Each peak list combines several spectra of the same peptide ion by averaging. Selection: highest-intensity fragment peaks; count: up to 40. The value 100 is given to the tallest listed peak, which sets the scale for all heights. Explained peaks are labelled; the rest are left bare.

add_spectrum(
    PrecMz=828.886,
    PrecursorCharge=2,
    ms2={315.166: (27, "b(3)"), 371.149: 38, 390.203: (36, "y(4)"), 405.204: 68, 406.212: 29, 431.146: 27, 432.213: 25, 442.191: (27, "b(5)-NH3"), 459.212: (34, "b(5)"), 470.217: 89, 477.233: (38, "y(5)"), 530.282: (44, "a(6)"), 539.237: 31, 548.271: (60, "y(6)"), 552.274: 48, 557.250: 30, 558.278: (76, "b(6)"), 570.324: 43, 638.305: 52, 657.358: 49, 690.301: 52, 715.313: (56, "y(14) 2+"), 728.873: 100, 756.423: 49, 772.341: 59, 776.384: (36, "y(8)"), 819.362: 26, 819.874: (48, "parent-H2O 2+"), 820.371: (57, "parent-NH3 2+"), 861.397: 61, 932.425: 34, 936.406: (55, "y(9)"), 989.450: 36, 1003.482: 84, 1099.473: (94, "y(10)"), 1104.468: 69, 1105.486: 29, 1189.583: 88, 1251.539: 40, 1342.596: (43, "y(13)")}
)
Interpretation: NLSSGVYC[+57.0215]EVASGSAR
Confidence: 0.99
Intensity explained: 37% | Cleavages seen: 9 of 15 | Order taken from the database: N1-L2, S4-G5, E9-V10, G13-R16

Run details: Sample organism: Zea mays. The fragmentation method was CID.